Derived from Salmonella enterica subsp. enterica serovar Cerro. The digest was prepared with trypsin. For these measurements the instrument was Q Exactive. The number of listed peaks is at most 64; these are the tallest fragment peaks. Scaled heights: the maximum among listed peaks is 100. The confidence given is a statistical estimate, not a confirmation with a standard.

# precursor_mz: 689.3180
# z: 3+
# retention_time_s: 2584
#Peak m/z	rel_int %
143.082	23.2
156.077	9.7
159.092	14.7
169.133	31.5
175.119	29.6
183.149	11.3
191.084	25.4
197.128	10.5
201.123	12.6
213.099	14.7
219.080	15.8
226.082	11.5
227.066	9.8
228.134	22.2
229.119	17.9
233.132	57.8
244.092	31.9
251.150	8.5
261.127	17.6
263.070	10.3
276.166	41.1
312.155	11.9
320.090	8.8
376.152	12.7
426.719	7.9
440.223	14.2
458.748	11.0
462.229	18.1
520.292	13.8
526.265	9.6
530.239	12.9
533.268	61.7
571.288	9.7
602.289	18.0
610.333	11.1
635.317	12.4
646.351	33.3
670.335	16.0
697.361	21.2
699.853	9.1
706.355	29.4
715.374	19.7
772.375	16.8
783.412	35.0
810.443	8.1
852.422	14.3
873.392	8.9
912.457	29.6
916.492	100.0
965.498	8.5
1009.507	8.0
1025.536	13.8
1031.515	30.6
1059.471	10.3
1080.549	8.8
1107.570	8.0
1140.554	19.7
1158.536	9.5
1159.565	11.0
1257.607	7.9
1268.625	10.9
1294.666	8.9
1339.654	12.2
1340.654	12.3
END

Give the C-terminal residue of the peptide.
Arginine (R).

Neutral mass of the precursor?
Applying (m/z − 1.00728) × 3 yields 2064.932 Da.

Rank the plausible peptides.
M(+15.99)LDM(+15.99)GFAQDIEHIAGETR, almost certain

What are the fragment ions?
175.119 [y1]; 197.128 [b2-CH4SO]; 233.132 [a2]; 261.127 [b2]; 276.166 [y2]; 312.155 [b3-CH4SO]; 320.090 [DM(+15.99)G internal]; 376.152 [b3]; 462.229 [y4]; 533.268 [y5]; 646.351 [y6]; 670.335 [y12(2+)]; 772.375 [y14(2+)]; 783.412 [y7]; 912.457 [y8]; 1025.536 [y9]; 1140.554 [y10]; 1268.625 [y11]; 1339.654 [y12]; 1340.654 [y12 M+1]

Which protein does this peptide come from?
ATP-dependent RNA helicase SrmB (srmB, A0A2T9QD19), residues 162 to 179; number of other genes with the same peptide: 1.

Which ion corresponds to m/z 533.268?
What appears at m/z 533.268 is y5, namely the last 5 residues (AGETR), charge 1+.